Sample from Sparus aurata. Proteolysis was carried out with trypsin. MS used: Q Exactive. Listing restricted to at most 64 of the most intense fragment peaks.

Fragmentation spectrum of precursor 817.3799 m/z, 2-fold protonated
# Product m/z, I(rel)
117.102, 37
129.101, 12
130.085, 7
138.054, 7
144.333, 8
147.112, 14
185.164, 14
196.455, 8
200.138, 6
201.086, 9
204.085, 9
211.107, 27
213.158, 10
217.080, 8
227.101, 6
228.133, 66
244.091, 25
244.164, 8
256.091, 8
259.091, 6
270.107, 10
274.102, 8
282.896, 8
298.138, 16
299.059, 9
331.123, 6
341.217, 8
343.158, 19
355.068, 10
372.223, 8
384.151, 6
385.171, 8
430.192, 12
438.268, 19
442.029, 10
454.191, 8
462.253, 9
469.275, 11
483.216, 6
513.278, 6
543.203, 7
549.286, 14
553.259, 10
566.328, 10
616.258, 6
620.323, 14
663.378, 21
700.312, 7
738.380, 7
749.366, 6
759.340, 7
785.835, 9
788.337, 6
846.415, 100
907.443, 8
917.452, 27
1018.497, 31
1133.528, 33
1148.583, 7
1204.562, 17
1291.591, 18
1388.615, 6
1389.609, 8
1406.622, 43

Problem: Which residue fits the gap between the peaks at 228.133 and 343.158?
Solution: The residue matching the gap of 115.025 is aspartate (D), residue mass 115.027.

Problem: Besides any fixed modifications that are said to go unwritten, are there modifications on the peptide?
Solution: No, none to report.

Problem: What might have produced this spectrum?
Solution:
* VQDSADTAPEASSVEK [99%]

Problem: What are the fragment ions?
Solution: 846.415 y8+; 228.133 b2+; 1406.622 y14+; 1133.528 y11+; 1018.497 y10+; 917.452 y9+; 211.107 b2-NH3+; 244.091 QD internal; 343.158 b3+; 1291.591 y13+; 1204.562 y12+; 298.138 APE internal; 147.112 y1+; 620.323 y6+; 549.286 y5+; 129.101 y1-H2O+; 430.192 b4+; 201.086 EA internal; 462.253 y4+; 385.171 DTAP internal; 256.091 DSA-H2O internal; 217.080 DT internal; 1389.609 y14-NH3+; 274.102 DSA internal; 130.085 y1-NH3+; 227.101 PE internal; 1388.615 y14-H2O+; 200.138 a2+; 331.123 QDS internal; 749.366 y7+; 788.337 b8+; 616.258 b6+; 483.216 b5-H2O+

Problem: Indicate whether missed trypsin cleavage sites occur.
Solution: Zero missed sites.

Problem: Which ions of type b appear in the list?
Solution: b2, b3, b4, b6 and b8.

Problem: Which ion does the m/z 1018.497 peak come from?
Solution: Peak at m/z 1018.497, assigned y10+: the last 10 residues (TAPEASSVEK), charge 1+.